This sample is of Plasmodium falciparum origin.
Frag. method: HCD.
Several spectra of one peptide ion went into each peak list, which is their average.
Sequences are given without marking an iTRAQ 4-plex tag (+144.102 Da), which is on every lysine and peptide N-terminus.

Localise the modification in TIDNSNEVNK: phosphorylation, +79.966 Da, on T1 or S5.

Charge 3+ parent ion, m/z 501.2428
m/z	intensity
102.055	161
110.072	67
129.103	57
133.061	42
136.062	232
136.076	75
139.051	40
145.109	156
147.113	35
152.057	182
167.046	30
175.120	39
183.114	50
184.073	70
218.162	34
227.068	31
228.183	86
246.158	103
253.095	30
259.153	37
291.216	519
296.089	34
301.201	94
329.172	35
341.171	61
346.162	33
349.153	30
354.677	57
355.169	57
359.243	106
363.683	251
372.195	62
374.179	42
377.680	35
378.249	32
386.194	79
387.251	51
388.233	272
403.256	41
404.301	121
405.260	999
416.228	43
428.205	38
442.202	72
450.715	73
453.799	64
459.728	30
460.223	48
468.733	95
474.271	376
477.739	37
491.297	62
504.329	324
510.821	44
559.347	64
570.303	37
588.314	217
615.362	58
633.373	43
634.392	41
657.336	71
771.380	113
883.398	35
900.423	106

Agreement with b2 at 359.243, b3 at 474.271 and b4 at 588.314 is found for S5 but not for T1. Modification site S5, peptide TIDNS[Phospho]NEVNK.

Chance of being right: 99%
Interpreted peaks: {"102.055": "imm. E", "145.109": "cleaved tag", "218.162": "a1", "246.158": "b1", "291.216": "y1", "359.243": "b2", "387.251": "y2-H2O", "388.233": "y2-NH3", "405.260": "y2", "474.271": "b3", "504.329": "y3", "570.303": "b4-H2O", "588.314": "b4", "615.362": "y4-H2O", "633.373": "y4", "657.336": "b5-H3PO4", "771.380": "b6-H3PO4", "900.423": "b7-H3PO4"}